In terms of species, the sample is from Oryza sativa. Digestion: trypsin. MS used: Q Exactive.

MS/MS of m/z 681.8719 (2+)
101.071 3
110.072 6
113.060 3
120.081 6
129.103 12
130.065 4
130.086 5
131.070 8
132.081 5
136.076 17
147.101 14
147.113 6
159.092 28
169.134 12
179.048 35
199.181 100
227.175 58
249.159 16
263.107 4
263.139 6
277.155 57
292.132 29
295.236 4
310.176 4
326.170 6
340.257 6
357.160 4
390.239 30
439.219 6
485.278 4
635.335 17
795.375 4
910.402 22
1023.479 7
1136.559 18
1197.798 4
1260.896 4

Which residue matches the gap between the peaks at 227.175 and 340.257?
The separation is 113.082, consistent with leucine or isoleucine (L/I) at residue mass 113.084.

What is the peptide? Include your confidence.
1. IILLDC[Carbamidomethyl]PVEYK | almost certain, 99%

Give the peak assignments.
129.103 (y1-18), 130.086 (y1-17), 136.076 (imm Y), 147.113 (y1), 199.181 (a2), 227.175 (b2), 310.176 (y2), 326.170 (int. PVE), 340.257 (b3), 357.160 (int. C[Carbamidomethyl]PV), 439.219 (y3), 635.335 (y5), 795.375 (y6), 910.402 (y7), 1023.479 (y8), 1136.559 (y9)

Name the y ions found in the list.
y1, y2, y3, y5, y6, y7, y8 and y9.

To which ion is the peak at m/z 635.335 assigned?
Peak m/z 635.335 -> y5: the last 5 residues (PVEYK), charge 1+.

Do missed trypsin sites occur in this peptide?
There are none.